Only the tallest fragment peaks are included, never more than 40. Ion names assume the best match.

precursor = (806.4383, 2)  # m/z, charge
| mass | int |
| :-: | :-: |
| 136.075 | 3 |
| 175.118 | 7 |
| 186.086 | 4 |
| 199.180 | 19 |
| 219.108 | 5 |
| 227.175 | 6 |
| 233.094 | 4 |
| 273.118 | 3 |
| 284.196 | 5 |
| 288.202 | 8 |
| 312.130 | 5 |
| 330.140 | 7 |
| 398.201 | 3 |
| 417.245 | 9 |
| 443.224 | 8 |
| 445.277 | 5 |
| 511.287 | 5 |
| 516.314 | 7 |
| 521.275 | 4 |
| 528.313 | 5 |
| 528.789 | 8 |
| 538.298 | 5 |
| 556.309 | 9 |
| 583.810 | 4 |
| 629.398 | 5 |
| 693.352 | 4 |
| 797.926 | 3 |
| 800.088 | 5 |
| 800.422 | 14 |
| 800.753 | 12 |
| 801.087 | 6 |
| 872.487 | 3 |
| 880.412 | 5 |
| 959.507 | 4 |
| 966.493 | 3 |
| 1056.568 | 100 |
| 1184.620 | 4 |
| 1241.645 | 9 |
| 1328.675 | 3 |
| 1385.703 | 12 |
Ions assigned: y(1) +R 175.118 | y(2) +I 288.202 | y(3) +E 417.245 | y(4) +V 516.314 | y(5) +I 629.398 | y(7) +NE 872.487 | y(8) +S 959.507 | y(9) +P 1056.568 | y(9)^2+ 528.789 | y(10) +Q 1184.620 | y(11) +G 1241.645 | y(12) +S 1328.675 | y(13) +G 1385.703 | y(13)^2+ 693.352 | b(2) +LI 227.175 | b(3) +G 284.196 | b(6) +SGQ 556.309 | y(10)-H2O^2+ 583.810 | b(6)-H2O 538.298 | a(2) 199.180 | a(6) 528.313 | p-NH3^2+ 797.926 | int(GQ) 186.086 | int(SGQ) 273.118 | int(GSGQ) 330.140
Leading candidate: LIGSGQPSNEIVEIR, 0.99
Modified residues: none; Chemical formula: C69H118N20O24; Calculated mass: 1610.8628 Da; Precursor error: -0.5 ppm; Organism: [Clostridium] asparagiforme

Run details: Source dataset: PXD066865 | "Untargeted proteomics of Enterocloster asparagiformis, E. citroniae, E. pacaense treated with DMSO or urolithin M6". Sample details: material: cell lysate; treatment: vehicle (DMSO); time: 4 h. Digested with trypsin. Acquired on Orbitrap Fusion.